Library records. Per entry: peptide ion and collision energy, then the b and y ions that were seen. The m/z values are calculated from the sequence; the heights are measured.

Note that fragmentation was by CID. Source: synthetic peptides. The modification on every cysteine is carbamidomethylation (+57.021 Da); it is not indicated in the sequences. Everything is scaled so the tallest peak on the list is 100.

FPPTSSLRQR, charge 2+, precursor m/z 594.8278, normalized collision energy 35
```text
1. 175.1190,9 y1
2. 245.1284,11 b2
3. 303.1775,8 y2
4. 330.2010,2 y5 2+
5. 342.1812,2 b3
6. 373.7170,6 y6 2+
7. 424.2408,8 y7 2+
8. 443.2289,11 b4
9. 459.2786,9 y3
10. 472.7672,40 y8 2+
11. 521.2936,100 y9 2+
12. 530.2609,27 b5
13. 572.3627,86 y4
14. 617.2930,2 b6
15. 659.3947,8 y5
16. 730.3770,7 b7
17. 746.4268,12 y6
18. 847.4744,10 y7
19. 886.4781,12 b8
20. 944.5272,53 y8
21. 1014.5367,25 b9
22. 1041.5800,19 y9
```

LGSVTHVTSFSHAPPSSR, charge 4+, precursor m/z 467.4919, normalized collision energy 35
```text
1. 171.1128,5 b2
2. 175.0951,1 y3 2+
3. 175.1190,1 y1
4. 223.6215,1 y4 2+
5. 251.1330,1 y7 3+
6. 258.1448,1 b3
7. 262.1510,1 y2
8. 272.1479,21 y5 2+
9. 280.1437,1 y8 3+
10. 298.1635,1 b6 2+
11. 307.6665,3 y6 2+
12. 329.1665,1 y9 3+
13. 347.6978,1 b7 2+
14. 349.1830,1 y3
15. 357.2133,1 b4
16. 358.1772,1 y10 3+
17. 376.1959,1 y7 2+
18. 398.2216,1 b8 2+
19. 418.5473,5 b12 3+
20. 419.7119,1 y8 2+
21. 441.7376,2 b9 2+
22. 442.2263,10 b13 3+
23. 446.2358,8 y4
24. 458.2609,12 b5
25. 474.5772,1 b14 3+
26. 493.2462,1 y9 2+
27. 504.2514,8 y14 3+
28. 515.2719,1 b10 2+
29. 536.7621,8 y10 2+
30. 537.2742,8 y15 3+
31. 543.2885,22 y5
32. 558.7878,1 b11 2+
33. 566.2849,64 y16 3+
34. 585.2921,100 y17 3+
35. 587.2860,15 y11 2+
36. 595.3198,2 b6
37. 614.3256,4 y6
38. 627.3173,4 b12 2+
39. 636.8202,4 y12 2+
40. 662.8359,8 b13 2+
41. 694.3882,1 b7
42. 705.3497,2 y13 2+
43. 711.3622,1 b14 2+
44. 751.3846,1 y7
45. 755.8735,2 y14 2+
46. 795.4359,1 b8
47. 803.4046,1 b16 2+
48. 805.4077,1 y15 2+
49. 838.4166,1 y8
50. 882.4680,1 b9
51. 985.4850,1 y9
52. 1029.5364,1 b10
53. 1116.5684,1 b11
```

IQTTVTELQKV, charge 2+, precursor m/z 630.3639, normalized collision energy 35
```text
1. 242.1499,32 b2
2. 246.1812,15 y2
3. 343.1976,10 b3
4. 359.2107,1 y6 2+
5. 374.2398,5 y3
6. 444.2453,3 b4
7. 459.2687,1 y8 2+
8. 487.3239,11 y4
9. 509.7926,2 y9 2+
10. 543.3137,19 b5
11. 571.8244,7 b10 2+
12. 573.8219,7 y10 2+
13. 616.3665,10 y5
14. 644.3614,3 b6
15. 717.4141,44 y6
16. 773.4039,8 b7
17. 816.4825,13 y7
18. 886.4880,6 b8
19. 917.5302,25 y8
20. 1014.5466,26 b9
21. 1018.5779,100 y9
22. 1142.6416,1 b10
23. 1146.6365,1 y10
```

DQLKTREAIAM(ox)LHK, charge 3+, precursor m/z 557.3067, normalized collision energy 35
```text
1. 199.1315,4 y3 2+
2. 243.1396,5 b4 2+
3. 244.0928,78 b2
4. 284.1717,4 y2
5. 293.6634,3 b5 2+
6. 308.1678,3 y5 2+
7. 357.1768,14 b3
8. 397.2558,4 y3
9. 400.2284,10 y7 2+
10. 436.2352,14 b7 2+
11. 464.7497,19 y8 2+
12. 485.2718,17 b4
13. 528.2958,16 b9 2+
14. 544.2912,26 y4
15. 586.3195,9 b5
16. 593.3240,18 y10 2+
17. 615.3283,5 y5
18. 637.3321,12 b11 2+
19. 657.3715,63 y11 2+
20. 693.8741,8 b12 2+
21. 713.9136,100 y12 2+
22. 728.4124,18 y6
23. 742.4206,12 b6
24. 762.4036,54 b13 2+
25. 799.4495,28 y7
26. 871.4632,80 b7
27. 928.4921,3 y8
28. 942.5003,3 b8
29. 1055.5844,1 b9
30. 1084.5931,1 y9
31. 1126.6215,1 b10
32. 1185.6409,1 y10
33. 1313.7358,1 y11
34. 1426.8198,1 y12
```

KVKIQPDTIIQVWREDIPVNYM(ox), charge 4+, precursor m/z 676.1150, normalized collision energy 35
```text
1. 199.8076,1 b5 3+
2. 228.1707,1 b2
3. 232.1585,1 b6 3+
4. 235.1785,1 b4 2+
5. 299.2078,1 b5 2+
6. 304.1834,1 b8 3+
7. 329.1166,16 y2
8. 341.8781,1 b9 3+
9. 356.2656,1 b3
10. 379.5728,1 b10 3+
11. 422.2590,1 b11 3+
12. 443.1595,12 y3
13. 455.2818,1 b12 3+
14. 469.3497,1 b4
15. 512.3135,4 b9 2+
16. 517.3082,1 b13 3+
17. 542.2279,1 y4
18. 569.3419,16 b14 3+
19. 576.7713,1 y9 2+
20. 597.4083,3 b5
21. 612.3561,6 b15 3+
22. 632.8848,8 b11 2+
23. 639.2807,96 y5
24. 682.4190,10 b12 2+
25. 688.3931,20 b17 3+
26. 694.4610,1 b6
27. 720.7440,23 b18 3+
28. 752.3647,3 y6
29. 753.7668,33 b19 3+
30. 775.4587,6 b13 2+
31. 783.3745,2 y12 2+
32. 791.7811,40 b20 3+
33. 809.4880,3 b7
34. 825.4298,2 y20 3+
35. 846.1356,83 b21 3+
36. 853.5092,5 b14 2+
37. 858.4526,4 y21 3+
38. 867.3917,2 y7
39. 896.4586,1 y14 2+
40. 910.5356,1 b8
41. 918.0305,4 b15 2+
42. 975.5440,100 b16 2+
43. 996.4343,1 y8
44. 1004.4958,1 y16 2+
45. 1023.6197,6 b9
46. 1032.0861,93 b17 2+
47. 1080.6124,1 b18 2+
48. 1130.1466,4 b19 2+
49. 1136.7037,1 b10
50. 1152.5354,1 y9
51. 1173.5935,1 y19 2+
52. 1187.1681,7 b20 2+
53. 1237.6410,1 y20 2+
54. 1264.7623,1 b11
55. 1363.8308,1 b12
```

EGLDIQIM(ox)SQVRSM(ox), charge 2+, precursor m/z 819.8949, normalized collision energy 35
```text
1. 253.0853,1 y2
2. 300.1554,2 b3
3. 409.1864,19 y3
4. 415.1823,6 b4
5. 492.2361,1 y8 2+
6. 508.2548,16 y4
7. 528.2664,7 b5
8. 556.2654,9 y9 2+
9. 612.8074,5 y10 2+
10. 636.3134,25 y5
11. 656.3250,10 b6
12. 670.3209,100 y11 2+
13. 693.8559,6 b12 2+
14. 723.3454,23 y6
15. 726.8629,2 y12 2+
16. 737.3719,35 b13 2+
17. 755.3736,58 y13 2+
18. 769.4091,11 b7
19. 870.3808,29 y7
20. 916.4445,5 b8
21. 983.4648,26 y8
22. 1003.4765,3 b9
23. 1111.5234,27 y9
24. 1131.5350,5 b10
25. 1224.6075,4 y10
26. 1230.6035,7 b11
27. 1339.6344,1 y11
28. 1386.7046,5 b12
29. 1473.7366,5 b13
30. 1509.7400,1 y13
```

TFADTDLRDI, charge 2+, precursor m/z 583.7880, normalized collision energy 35
```text
1. 247.1288,5 y2
2. 249.1234,30 b2
3. 316.1741,1 y5 2+
4. 320.1605,9 b3
5. 366.6980,1 y6 2+
6. 403.2299,12 y3
7. 424.2114,1 y7 2+
8. 435.1874,8 b4
9. 459.7300,3 y8 2+
10. 460.7273,2 b8 2+
11. 516.3140,15 y4
12. 518.2407,19 b9 2+
13. 533.2642,6 y9 2+
14. 536.2351,6 b5
15. 631.3409,15 y5
16. 651.2620,6 b6
17. 732.3887,22 y6
18. 764.3461,4 b7
19. 847.4156,33 y7
20. 918.4527,100 y8
21. 920.4472,16 b8
22. 1035.4741,5 b9
23. 1065.5211,1 y9
```

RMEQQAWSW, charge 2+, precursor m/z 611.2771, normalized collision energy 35
```text
1. 205.0972,19 y1
2. 273.1287,1 b4 2+
3. 288.1489,1 b2
4. 292.1292,68 y2
5. 337.1580,1 b5 2+
6. 372.6765,1 b6 2+
7. 417.1915,3 b3
8. 465.7162,6 b7 2+
9. 478.2085,21 y3
10. 509.2322,15 b8 2+
11. 545.2501,6 b4
12. 549.2456,7 y4
13. 673.3086,11 b5
14. 677.3042,4 y5
15. 744.3458,36 b6
16. 805.3628,2 y6
17. 930.4250,100 b7
18. 934.4053,1 y7
19. 1017.4571,42 b8
20. 1065.4458,1 y8
```

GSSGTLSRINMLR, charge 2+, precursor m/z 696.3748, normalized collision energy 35
```text
1. 232.0928,1 b3
2. 288.2030,17 y2
3. 289.1143,6 b4
4. 373.6932,4 b8 2+
5. 390.1619,3 b5
6. 419.2435,13 y3
7. 430.2352,1 b9 2+
8. 445.2555,3 y7 2+
9. 487.2567,7 b10 2+
10. 503.2460,4 b6
11. 533.2864,38 y4
12. 552.3214,19 y9 2+
13. 552.7770,19 b11 2+
14. 580.8320,23 y10 2+
15. 590.2780,9 b7
16. 609.3190,9 b12 2+
17. 624.3481,30 y11 2+
18. 646.3705,49 y5
19. 746.3792,24 b8
20. 802.4716,5 y6
21. 859.4632,15 b9
22. 889.5037,10 y7
23. 973.5061,29 b10
24. 1002.5877,9 y8
25. 1103.6354,4 y9
26. 1104.5466,41 b11
27. 1160.6569,2 y10
28. 1217.6307,100 b12
29. 1247.6888,1 y11
```

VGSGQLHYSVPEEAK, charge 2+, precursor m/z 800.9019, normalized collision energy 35
```text
1. 244.1292,1 b3
2. 301.1506,1 b4
3. 340.1797,1 b7 2+
4. 347.1925,5 y3
5. 380.1978,1 y7 2+
6. 429.2092,2 b5
7. 465.2274,1 b9 2+
8. 476.2351,2 y4
9. 530.2589,2 y9 2+
10. 542.2933,4 b6
11. 563.2880,1 b11 2+
12. 573.2878,100 y5
13. 586.8010,2 y10 2+
14. 650.8303,1 y11 2+
15. 672.3563,11 y6
16. 679.3409,33 y12 2+
17. 679.3522,33 b7
18. 692.3306,2 b13 2+
19. 722.8570,14 y13 2+
20. 727.8492,2 b14 2+
21. 751.3677,12 y14 2+
22. 759.3883,34 y7
23. 842.4155,27 b8
24. 922.4517,42 y8
25. 929.4476,14 b9
26. 1028.5160,71 b10
27. 1059.5105,47 y9
28. 1125.5687,1 b11
29. 1172.5946,16 y10
30. 1254.6113,8 b12
31. 1300.6532,1 y11
32. 1357.6747,1 y12
33. 1383.6539,19 b13
34. 1444.7067,1 y13
35. 1454.6910,8 b14
36. 1501.7281,1 y14
```

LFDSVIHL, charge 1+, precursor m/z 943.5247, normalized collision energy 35
```text
1. 269.1608,9 y2
2. 376.1867,2 b3
3. 382.2449,14 y3
4. 463.2187,1 b4
5. 481.3133,2 y4
6. 562.2871,11 b5
7. 568.3453,16 y5
8. 675.3712,10 b6
9. 683.3723,10 y6
10. 812.4301,100 b7
11. 830.4407,13 y7
```